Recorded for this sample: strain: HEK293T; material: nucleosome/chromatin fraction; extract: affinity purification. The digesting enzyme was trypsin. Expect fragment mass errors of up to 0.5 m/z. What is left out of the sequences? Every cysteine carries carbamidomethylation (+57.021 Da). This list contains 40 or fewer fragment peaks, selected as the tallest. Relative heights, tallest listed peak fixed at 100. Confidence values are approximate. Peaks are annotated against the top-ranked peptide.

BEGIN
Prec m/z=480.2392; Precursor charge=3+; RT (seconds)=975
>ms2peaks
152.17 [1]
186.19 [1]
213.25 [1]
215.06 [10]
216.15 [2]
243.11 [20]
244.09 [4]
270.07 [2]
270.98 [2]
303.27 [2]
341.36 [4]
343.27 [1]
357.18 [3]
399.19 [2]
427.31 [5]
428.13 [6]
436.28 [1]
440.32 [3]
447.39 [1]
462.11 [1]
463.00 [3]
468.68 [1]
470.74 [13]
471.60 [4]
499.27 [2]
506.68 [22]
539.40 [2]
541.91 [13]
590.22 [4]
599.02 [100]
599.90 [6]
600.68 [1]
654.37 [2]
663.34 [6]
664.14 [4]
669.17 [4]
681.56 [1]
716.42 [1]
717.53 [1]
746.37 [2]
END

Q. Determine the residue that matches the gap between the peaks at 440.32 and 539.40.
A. Gap: 99.08 | Match: valine (V) | Residue mass: 99.07

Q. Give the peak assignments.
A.
* 303.27 = y2 +QR
* 440.32 = y3 +H
* 539.40 = y4 +V
* 341.36 = y6^2 +AA
* 427.31 = y8^2 +GD
* 470.74 = y9^2 +S
* 506.68 = y10^2 +A
* 541.91 = y11^2 +A
* 599.02 = y12^2 +N
* 243.11 = b2 +LE
* 357.18 = b3 +N
* 428.13 = b4 +A
* 499.27 = b5 +A
* 215.06 = a2

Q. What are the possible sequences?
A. {"LENAASGDAAVHQR": "almost certain, 99%"}